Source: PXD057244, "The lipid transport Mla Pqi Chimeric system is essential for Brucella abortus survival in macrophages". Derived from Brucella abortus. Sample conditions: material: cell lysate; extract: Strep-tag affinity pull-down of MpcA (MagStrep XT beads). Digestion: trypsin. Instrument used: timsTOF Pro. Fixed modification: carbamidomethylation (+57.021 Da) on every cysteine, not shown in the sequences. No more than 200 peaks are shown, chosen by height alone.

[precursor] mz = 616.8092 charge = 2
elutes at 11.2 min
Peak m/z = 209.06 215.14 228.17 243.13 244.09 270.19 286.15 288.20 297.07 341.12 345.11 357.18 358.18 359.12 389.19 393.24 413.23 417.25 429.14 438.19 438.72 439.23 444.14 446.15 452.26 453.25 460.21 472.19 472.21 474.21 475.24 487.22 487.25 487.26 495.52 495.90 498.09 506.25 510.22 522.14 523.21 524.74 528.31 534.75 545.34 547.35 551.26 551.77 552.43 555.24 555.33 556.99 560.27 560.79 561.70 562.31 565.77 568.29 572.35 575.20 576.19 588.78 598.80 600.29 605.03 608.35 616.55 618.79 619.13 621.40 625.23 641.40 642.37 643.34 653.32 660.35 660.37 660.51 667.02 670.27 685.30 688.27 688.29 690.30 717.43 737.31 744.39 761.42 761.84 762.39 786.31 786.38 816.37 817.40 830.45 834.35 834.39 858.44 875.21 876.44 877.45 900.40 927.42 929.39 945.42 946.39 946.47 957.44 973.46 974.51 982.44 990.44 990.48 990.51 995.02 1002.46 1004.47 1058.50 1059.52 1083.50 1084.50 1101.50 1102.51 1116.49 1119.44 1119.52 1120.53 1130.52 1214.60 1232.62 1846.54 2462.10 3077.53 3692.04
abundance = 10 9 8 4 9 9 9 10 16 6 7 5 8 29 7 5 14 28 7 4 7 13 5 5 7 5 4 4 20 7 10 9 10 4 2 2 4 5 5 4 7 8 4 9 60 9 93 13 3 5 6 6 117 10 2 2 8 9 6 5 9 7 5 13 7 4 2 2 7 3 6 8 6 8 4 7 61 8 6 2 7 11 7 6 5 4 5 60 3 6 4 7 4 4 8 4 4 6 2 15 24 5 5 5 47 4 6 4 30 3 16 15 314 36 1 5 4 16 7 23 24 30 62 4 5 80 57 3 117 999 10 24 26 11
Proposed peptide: IENDTDKELR
ID confidence: very high, 99%
Modified residues: none
Elemental formula: C50H85N15O21
Calculated monoisotopic mass: 1231.6044 Da
Explained intensity: 73%
Protein match: Uncharacterized protein (BruAb1_1196, Q57CV0)
Position in protein: 56-65
Annotation:
215.14  a2
243.13  b2
244.09  int. EN
270.19  y2-H2O
288.20  y2
357.18  b3
359.12  int. END
417.25  y3
438.72  y7(2+)
446.15  int. NDTD
460.21  int. DTDK
472.21  b4
487.22  y8-NH3(2+)
528.31  y4-NH3
545.34  y4
551.26  y9-H2O(2+)
555.24  b5-H2O
560.27  y9(2+)
642.37  y5-H2O
643.34  y5-NH3
660.37  y5
670.27  b6-H2O
688.27  b6
744.39  y6-NH3
761.42  y6
816.37  b7
858.44  y7-H2O
876.44  y7
945.42  b8
973.46  y8-NH3
990.48  y8
1058.50  b9
1101.50  y9-H2O
1102.51  y9-NH3
1119.52  y9
1120.53  y9+i
1232.62  parent